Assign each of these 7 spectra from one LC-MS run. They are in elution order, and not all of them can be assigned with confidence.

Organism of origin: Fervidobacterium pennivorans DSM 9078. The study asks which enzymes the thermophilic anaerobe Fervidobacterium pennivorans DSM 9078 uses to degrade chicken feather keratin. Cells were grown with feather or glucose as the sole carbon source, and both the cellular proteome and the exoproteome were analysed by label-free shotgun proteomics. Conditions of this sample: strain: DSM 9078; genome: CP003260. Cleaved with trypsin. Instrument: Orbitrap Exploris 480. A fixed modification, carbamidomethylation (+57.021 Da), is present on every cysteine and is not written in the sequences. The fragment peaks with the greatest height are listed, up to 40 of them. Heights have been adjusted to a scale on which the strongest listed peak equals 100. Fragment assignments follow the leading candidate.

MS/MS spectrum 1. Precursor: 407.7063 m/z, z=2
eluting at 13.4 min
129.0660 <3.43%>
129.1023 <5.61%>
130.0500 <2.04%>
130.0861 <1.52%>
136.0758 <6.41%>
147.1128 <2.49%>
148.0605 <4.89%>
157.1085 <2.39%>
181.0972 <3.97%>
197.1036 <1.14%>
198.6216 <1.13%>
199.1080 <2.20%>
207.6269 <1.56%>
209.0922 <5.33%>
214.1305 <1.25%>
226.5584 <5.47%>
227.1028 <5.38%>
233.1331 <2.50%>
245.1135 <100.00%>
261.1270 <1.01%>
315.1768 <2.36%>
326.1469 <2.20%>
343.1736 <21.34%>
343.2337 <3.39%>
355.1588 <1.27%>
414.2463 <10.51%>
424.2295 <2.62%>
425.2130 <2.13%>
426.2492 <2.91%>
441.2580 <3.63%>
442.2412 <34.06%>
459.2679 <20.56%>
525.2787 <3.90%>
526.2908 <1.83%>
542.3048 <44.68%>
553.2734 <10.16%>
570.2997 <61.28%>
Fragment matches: 148.0605 (y1 +E), 245.1135 (y2 +P), 214.1305 (b2 +RG), 343.1736 (b3 +E), 442.2412 (b4 +V), 570.2997 (b5 +Q), 130.0500 (y1-H2O), 227.1028 (y2-H2O), 355.1588 (y3-H2O), 197.1036 (b2-NH3), 326.1469 (b3-NH3), 424.2295 (b4-H2O), 425.2130 (b4-NH3), 553.2734 (b5-NH3), 315.1768 (a3), 414.2463 (a4), 542.3048 (a5)
Interpretation: RGEVQPE
Assignment confidence: high
Close rivals: none found
Modifications: none
Precursor error: -0.0 ppm
Explained intensity: 79%
Cleavages seen: 5 of 6
Measured neutral mass: 813.398 Da
Peptide ends: one end was not made by the enzyme

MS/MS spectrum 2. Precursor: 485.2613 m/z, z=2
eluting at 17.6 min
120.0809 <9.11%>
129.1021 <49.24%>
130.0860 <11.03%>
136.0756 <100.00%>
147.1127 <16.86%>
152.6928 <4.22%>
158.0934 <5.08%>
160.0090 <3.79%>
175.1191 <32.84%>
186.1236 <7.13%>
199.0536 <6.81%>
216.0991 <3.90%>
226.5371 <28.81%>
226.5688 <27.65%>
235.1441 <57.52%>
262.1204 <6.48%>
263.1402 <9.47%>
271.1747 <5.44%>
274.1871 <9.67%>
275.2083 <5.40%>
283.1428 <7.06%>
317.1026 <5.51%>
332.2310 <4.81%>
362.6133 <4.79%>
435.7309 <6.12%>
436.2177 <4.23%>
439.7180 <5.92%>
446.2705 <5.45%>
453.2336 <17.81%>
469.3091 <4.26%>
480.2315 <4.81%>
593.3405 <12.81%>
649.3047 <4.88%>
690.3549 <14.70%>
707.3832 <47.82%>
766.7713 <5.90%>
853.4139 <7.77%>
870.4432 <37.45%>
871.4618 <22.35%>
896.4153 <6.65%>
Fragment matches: 147.1127 (y1 +K), 275.2083 (y2 +K), 332.2310 (y3 +G), 446.2705 (y4 +N), 593.3405 (y5 +F), 707.3832 (y6 +N), 870.4432 (y7 +Y), 435.7309 (y7 2+), 263.1402 (b2 +VY), 129.1021 (y1-H2O), 130.0860 (y1-NH3), 690.3549 (y6-NH3), 853.4139 (y7-NH3), 235.1441 (a2), 186.1236 (int(GK)), 262.1204 (int(NF)), 120.0809 (Imm-F), 136.0756 (Imm-Y)
Interpretation: VYNFNGKK
Assignment confidence: high
Close rivals: none found
Modifications: none
Precursor error: +0.1 ppm
Explained intensity: 65%
Cleavages seen: 7 of 7
Measured neutral mass: 968.508 Da
Peptide ends: one end was not made by the enzyme

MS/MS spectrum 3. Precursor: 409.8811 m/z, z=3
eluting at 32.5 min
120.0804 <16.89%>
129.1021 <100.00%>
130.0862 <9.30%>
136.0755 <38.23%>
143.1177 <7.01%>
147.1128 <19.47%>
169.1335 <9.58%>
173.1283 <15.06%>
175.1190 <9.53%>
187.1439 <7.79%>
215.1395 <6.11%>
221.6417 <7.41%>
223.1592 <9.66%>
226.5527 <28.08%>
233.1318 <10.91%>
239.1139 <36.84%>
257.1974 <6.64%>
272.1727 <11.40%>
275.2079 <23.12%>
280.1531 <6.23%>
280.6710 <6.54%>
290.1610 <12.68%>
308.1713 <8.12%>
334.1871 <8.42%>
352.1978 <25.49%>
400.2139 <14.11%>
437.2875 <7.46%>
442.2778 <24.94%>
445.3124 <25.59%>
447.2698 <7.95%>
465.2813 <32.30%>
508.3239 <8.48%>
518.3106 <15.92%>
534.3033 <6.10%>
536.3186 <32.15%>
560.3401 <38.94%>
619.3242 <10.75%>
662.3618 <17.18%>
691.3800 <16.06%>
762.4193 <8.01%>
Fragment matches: 175.1190 (y1 +R), 442.2778 (y4 +PGL), 221.6417 (y4 2+), 662.3618 (y6 +GY), 400.2139 (y7 2+ +H), 233.1318 (a2), 136.0755 (Imm-Y)
Interpretation: M[Oxidation]LPAHGYPGLR
Assignment confidence: low
Close rivals: none found
Measured neutral mass: 1226.621 Da

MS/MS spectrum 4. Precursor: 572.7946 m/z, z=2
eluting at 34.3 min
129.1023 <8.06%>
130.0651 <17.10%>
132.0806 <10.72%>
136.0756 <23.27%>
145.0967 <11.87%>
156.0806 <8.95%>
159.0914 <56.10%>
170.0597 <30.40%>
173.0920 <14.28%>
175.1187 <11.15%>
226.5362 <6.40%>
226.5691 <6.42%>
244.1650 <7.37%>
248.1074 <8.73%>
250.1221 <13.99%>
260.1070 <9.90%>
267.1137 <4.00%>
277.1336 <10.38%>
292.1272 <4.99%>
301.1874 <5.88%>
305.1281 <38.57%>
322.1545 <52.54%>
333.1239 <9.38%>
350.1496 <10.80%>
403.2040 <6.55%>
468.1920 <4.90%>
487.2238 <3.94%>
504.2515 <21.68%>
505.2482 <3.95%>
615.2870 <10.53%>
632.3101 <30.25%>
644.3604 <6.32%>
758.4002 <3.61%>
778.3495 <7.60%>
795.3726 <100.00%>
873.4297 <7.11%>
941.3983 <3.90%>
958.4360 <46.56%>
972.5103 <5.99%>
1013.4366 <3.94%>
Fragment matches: 644.3604 (y6), 758.4002 (y7 +N), 873.4297 (y8 +D), 173.0920 (b2 +TA), 129.1023 (y1-H2O), 145.0967 (a2), 244.1650 (a3)
Interpretation: TAVDNPTDAIK
Assignment confidence: medium
Close rivals: none found
Measured neutral mass: 1143.575 Da

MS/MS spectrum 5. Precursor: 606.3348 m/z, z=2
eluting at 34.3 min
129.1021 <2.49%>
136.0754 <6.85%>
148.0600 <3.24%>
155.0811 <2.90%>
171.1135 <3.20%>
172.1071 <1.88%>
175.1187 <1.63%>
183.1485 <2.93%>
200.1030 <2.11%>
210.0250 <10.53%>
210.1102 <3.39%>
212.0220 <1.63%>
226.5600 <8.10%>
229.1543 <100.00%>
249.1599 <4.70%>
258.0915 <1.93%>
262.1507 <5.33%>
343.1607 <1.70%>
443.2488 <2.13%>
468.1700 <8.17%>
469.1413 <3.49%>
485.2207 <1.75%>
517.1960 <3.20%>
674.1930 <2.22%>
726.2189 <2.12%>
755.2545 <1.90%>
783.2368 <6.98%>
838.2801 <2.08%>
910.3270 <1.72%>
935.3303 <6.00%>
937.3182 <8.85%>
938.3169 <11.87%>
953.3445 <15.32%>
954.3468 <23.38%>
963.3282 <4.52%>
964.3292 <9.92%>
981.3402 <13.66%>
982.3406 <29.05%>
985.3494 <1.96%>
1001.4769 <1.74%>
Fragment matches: 148.0600 (y1 +E), 443.2488 (y4 +PVV), 200.1030 (b2 +QA), 172.1071 (a2)
Interpretation: QAVENVKPVVE
Assignment confidence: very low
Close rivals: none found
Measured neutral mass: 1210.655 Da

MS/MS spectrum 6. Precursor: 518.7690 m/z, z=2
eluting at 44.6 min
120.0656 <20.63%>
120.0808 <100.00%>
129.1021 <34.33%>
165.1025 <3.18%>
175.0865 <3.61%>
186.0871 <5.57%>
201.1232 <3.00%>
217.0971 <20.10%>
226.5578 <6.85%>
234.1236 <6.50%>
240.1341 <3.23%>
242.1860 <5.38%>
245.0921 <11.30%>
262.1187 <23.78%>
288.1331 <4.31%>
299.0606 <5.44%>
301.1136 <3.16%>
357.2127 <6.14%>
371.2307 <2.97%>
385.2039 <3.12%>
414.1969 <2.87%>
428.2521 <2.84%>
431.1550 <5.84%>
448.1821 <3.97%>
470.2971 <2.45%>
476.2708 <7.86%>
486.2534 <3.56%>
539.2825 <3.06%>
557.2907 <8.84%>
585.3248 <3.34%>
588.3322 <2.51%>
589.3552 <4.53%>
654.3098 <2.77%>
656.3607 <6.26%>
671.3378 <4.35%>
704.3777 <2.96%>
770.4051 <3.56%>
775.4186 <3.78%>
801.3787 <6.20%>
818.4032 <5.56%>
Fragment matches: 120.0656 (y1 +T), 476.2708 (y4 +KEV), 589.3552 (y5 +I), 704.3777 (y6 +D), 775.4186 (y7 +A), 262.1187 (b2 +FN), 448.1821 (b4 +AD), 818.4032 (b7 +IKE), 201.1232 (y2-H2O), 245.0921 (b2-NH3), 431.1550 (b4-NH3), 801.3787 (b7-NH3), 234.1236 (a2), 186.0871 (int(NA)), 242.1860 (int(IK)), 301.1136 (int(NAD)), 357.2127 (int(DIK)), 371.2307 (int(IKE)), 414.1969 (int(NADI)), 428.2521 (int(ADIK)), 470.2971 (int(IKEV)), 486.2534 (int(DIKE)), 120.0808 (Imm-F)
Interpretation: FNADIKEVT
Assignment confidence: high
Close rivals: none found
Modifications: none
Precursor error: -0.2 ppm
Explained intensity: 67%
Cleavages seen: 6 of 8
Measured neutral mass: 1035.523 Da
Peptide ends: one end was not made by the enzyme

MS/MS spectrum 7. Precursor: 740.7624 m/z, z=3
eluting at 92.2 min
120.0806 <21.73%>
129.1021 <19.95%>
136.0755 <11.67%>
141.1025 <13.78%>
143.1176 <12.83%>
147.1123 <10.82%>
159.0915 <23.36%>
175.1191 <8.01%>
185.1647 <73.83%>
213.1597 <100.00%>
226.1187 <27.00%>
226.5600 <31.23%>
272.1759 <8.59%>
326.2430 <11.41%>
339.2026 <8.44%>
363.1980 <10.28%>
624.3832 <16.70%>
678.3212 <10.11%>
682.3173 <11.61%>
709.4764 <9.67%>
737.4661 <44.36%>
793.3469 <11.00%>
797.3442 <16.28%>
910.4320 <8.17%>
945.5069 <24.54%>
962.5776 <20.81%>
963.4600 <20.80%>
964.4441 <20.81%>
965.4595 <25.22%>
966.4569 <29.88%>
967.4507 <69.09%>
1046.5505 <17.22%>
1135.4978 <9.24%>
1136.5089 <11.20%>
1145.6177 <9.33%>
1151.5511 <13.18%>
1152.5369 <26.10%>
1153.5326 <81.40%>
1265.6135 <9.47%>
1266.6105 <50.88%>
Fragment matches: 147.1123 (y1 +K), 945.5069 (y8), 1046.5505 (y9 +T), 1145.6177 (y10 +V), 624.3832 (b6), 737.4661 (b7 +L), 962.5776 (b9 +PQ), 129.1021 (y1-H2O), 709.4764 (a7)
Interpretation: TRAPVVLPQIVTPELTNMLK
Assignment confidence: fairly high
Close rivals: none found
Modifications: none
Precursor error: -2.6 ppm
Explained intensity: 18%
Cleavages seen: 7 of 19
Measured neutral mass: 2219.265 Da
Peptide ends: one end was not made by the enzyme